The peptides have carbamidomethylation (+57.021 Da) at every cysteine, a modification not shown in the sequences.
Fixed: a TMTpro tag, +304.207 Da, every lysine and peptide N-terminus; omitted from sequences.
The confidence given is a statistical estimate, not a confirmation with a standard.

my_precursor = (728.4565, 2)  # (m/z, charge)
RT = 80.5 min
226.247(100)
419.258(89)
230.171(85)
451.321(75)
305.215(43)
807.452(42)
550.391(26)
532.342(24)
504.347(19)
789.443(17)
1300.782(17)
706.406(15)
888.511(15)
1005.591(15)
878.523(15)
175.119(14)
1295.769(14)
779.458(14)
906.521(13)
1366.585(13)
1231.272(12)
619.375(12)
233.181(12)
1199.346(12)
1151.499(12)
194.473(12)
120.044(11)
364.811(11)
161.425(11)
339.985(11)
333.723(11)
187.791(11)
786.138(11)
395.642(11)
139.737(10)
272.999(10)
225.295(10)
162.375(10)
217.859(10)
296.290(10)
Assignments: 451.321 = y1 +K, 550.391 = y2 +V, 419.258 = b1 +N, 532.342 = b2 +I, 619.375 = b3 +S, 706.406 = b4 +S, 807.452 = b5 +T, 906.521 = b6 +V, 1005.591 = b7 +V, 789.443 = b5-H2O, 888.511 = b6-H2O, 504.347 = a2, 779.458 = a5, 878.523 = a6, 305.215 = whole tag
Peptide candidates: {"NISSTVVK": "99%"}
Modified residues: only the fixed ones | Elemental formula: C52[13C]14H116N12[15N]4O19 | Mass error: +2.1 ppm | Share of listed intensity explained: 49% | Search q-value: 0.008 | Precursor neutral mass: 1454.898 Da

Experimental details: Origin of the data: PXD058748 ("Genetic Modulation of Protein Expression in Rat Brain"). Source organism: Rattus norvegicus. The sample: material: whole brain. Cleaved with trypsin. Spectra were recorded on Orbitrap Fusion using HCD fragmentation.